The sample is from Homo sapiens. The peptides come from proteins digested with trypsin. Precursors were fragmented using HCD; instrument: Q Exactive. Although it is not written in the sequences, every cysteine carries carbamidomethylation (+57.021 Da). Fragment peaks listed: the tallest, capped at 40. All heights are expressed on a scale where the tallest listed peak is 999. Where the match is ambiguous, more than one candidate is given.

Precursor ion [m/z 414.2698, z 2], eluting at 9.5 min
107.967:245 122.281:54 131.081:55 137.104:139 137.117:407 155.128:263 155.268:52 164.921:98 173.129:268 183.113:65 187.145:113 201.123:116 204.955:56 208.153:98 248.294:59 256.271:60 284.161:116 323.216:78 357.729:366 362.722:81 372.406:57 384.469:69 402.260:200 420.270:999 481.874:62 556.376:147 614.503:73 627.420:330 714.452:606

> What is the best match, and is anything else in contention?
LSAK(+8)PPAK(+8) (99%)

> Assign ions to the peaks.
y1-H2O at 137.12 | y1 at 155.13 | a2 at 173.13 | b2-H2O at 183.11 | b2 at 201.12 | y2-H2O at 208.15 | y3 at 323.22 | y7 2+ at 357.73 | y4-H2O at 402.26 | y4 at 420.27 | y5 at 556.38 | y6 at 627.42 | y7 at 714.45

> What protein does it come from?
Non-histone chromosomal protein HMG-14 (HMGN1, P05114), residues 24 to 31.

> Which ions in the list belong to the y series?
y1, y3, y4, y5, y6 and y7.

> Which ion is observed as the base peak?
Assignment for m/z 420.270: y4, i.e. the last 4 residues (PPAK), charge 1+.

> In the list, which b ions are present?
b2.